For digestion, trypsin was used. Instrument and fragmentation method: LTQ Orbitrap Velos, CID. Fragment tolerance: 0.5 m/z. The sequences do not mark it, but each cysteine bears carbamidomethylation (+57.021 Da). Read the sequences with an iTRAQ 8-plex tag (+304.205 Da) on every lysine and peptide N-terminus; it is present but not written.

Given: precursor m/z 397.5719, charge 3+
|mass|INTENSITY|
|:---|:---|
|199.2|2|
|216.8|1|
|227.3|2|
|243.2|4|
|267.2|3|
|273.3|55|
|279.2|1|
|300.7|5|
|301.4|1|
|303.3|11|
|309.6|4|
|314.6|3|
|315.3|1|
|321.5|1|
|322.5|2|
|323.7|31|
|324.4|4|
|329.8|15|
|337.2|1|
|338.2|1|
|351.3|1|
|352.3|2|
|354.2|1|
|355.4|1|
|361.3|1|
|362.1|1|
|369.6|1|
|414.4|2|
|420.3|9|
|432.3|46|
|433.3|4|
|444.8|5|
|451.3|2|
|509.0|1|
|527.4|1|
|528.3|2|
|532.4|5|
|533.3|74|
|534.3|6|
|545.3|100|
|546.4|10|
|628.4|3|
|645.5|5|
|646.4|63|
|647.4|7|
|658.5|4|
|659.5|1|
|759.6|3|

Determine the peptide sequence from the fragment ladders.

Precursor m/z = 397.5719, charge = 3+, neutral mass = 1189.694 Da.

y ladder, starting at 19.018 for water plus a proton, read from the C-terminus:
y2 303.3: +284.3 = a gap consistent with F + H, or H + M(+15.99), or Q + R
y3 432.3: +129.0 = E
y4 545.3: +113.0 = L/I
y5 658.5: +113.2 = L/I
MH+ - last y ion: 532.2 = a gap consistent with D + L/I, or E + V, or M + P, or N + N, after taking off the terminal +304.21

In the b series, reading runs from the N-terminus and begins at a proton (1.007):
b1 420.3: +419.3 = D with the terminal +304.21
b2 533.3: +113.0 = L/I
b3 646.4: +113.1 = L/I
b4 759.6: +113.2 = L/I
(MH+ - H2O) less the final b ion: 413.1 = an open gap

These singly charged ions give only part of the sequence: DLLLE[284.3 Da]. Leu and Ile weigh the same, so both are written L.

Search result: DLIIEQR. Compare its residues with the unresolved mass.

QR weighs 284.160, for the gap of 284.3.
The peptide's calculated mass is 1189.697 Da.

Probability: 0.98
Identified fragments:
545.3 y4
533.3 b2
646.4 b3
273.3 y4^2+
432.3 y3
329.8 y5^2+
303.3 y2
546.4 y4 isotope
420.3 b1
647.4 b3 isotope
534.3 b2 isotope
444.8 b5^2+
433.3 y3 isotope
658.5 y5
628.4 b3-H2O
759.6 b4
659.5 y5 isotope